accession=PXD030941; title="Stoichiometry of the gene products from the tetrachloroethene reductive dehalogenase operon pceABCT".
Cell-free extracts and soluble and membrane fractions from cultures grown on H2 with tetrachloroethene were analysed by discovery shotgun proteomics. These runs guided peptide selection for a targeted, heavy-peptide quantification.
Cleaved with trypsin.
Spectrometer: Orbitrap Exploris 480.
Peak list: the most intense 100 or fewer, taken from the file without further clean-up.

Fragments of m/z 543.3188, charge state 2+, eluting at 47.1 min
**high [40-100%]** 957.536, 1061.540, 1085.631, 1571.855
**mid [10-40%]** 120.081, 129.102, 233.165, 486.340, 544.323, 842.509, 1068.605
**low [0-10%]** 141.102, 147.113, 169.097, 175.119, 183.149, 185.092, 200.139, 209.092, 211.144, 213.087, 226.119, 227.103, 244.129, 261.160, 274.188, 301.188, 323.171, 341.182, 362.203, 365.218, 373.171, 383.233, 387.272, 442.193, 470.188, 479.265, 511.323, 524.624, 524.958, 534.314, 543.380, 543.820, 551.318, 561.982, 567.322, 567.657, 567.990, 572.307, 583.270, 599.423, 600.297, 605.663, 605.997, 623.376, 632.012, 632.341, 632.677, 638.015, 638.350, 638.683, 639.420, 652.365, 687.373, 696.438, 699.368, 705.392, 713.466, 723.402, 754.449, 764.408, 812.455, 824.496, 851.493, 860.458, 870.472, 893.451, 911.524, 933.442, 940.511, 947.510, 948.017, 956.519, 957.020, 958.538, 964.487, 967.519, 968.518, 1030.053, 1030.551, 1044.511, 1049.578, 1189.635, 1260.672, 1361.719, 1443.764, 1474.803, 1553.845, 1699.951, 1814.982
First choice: KDENIVLVR (confidence 99%)
Elemental formula: C47H84N14O15
Theoretical neutral mass: 1084.6241 Da
Intensity explained: 38%
Bond coverage: 8 of 8
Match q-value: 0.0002
Termini: one end was not made by the enzyme
Stretches of unproven order: none
Peak identities: 175.119 (y1), 226.119 (b2-H2O), 227.103 (b2-NH3), 244.129 (b2), 274.188 (y2), 341.182 (b6-H2O^2+), 373.171 (b3), 387.272 (y3), 470.188 (b4-NH3), 486.340 (y4), 534.314 (prec-H2O^2+), 572.307 (a5), 583.270 (b5-NH3), 599.423 (y5), 600.297 (b5), 696.438 (y6-NH3), 699.368 (b6), 713.466 (y6), 812.455 (b7), 824.496 (y7-H2O), 842.509 (y7), 911.524 (b8), 940.511 (y8-NH3), 957.536 (y8), 958.538 (y8 iso1), 1085.631 (prec)